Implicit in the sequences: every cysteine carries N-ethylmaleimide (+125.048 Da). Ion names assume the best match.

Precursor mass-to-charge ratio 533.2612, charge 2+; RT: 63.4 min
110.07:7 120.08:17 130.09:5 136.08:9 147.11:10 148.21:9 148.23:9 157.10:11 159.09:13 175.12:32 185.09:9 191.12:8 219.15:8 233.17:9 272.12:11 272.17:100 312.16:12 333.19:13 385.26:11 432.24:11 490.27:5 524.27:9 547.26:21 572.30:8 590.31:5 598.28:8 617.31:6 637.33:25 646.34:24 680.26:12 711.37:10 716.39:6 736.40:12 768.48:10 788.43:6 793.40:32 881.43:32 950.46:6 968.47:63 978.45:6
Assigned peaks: y1+ (147.11) | y2+ (333.19) | y4+ (590.31) | y7+ (881.43) | y8+ (968.47) | b2+ (185.09) | y1-NH3+ (130.09) | y4-H2O+ (572.30) | y8-H2O+ (950.46) | a2+ (157.10) | imm F (120.08) | imm W (159.09)
Possible peptides:
1. PSGSFWAWK (prob. 99%)
Mass error: -0.1 ppm
Backbone bonds with an ion: 5 of 8
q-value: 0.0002
Peptide ends: one end was not made by the enzyme
Residues the ladder does not order: G3-F5, W6-A7

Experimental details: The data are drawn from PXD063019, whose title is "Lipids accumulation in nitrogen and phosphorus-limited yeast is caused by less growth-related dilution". The study's record names Yarrowia lipolytica and Rhodotorula toruloides. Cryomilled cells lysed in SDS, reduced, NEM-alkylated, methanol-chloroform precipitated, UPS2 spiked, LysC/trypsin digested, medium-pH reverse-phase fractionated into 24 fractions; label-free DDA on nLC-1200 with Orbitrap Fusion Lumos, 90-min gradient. Sample details: strain: IFO0880; material: cells; method: label-free data-dependent acquisition, Orbitrap Fusion Lumos. Proteins were digested with trypsin. Spectra were acquired by HCD fragmentation.